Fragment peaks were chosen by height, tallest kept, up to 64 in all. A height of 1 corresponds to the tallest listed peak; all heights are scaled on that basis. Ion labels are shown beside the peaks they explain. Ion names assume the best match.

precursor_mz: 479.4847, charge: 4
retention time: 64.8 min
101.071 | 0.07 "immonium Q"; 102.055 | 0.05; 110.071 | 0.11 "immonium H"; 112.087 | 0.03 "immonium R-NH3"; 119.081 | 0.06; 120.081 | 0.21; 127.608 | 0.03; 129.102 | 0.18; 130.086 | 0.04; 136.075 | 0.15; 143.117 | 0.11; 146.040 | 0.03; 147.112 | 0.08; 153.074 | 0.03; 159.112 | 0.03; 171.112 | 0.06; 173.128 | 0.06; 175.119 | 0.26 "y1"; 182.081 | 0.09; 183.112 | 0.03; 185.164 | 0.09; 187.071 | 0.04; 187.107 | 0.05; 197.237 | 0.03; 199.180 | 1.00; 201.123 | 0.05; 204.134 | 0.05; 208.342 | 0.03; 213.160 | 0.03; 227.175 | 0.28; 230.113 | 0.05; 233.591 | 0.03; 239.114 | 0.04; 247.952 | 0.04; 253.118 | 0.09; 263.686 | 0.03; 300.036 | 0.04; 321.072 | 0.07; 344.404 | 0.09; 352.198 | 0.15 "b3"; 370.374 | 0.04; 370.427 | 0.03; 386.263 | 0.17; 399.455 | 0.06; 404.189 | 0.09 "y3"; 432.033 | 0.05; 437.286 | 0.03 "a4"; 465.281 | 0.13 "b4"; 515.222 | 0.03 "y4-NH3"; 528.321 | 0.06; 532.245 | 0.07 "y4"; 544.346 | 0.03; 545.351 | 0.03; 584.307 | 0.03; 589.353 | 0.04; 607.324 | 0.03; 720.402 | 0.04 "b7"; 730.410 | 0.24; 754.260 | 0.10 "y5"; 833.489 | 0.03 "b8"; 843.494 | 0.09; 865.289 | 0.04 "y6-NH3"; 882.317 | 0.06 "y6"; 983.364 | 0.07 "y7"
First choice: ITHIPTGIVTQC(+119.00)QNDR
How sure: 90%
Modified residues: cysteinylation on C12; Theoretical neutral mass: 1913.9088 Da; Precursor error: +0.5 ppm; Bonds covered: 10 of 15; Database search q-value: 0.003; Source protein: Peptide chain release factor 2 (prfB, P66024); Residues: 263-278

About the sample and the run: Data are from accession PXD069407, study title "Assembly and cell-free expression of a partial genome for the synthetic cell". A multicistronic plasmid carrying several genes relevant to a synthetic cell, forming a partial minimal genome, was expressed in the recombinant PURE cell-free system. Sample conditions: material: cell-free expression reaction (PURE system); time: 16 h at 37 °C; extract: tryptic digest. Digestion: trypsin. Instrument = Q Exactive.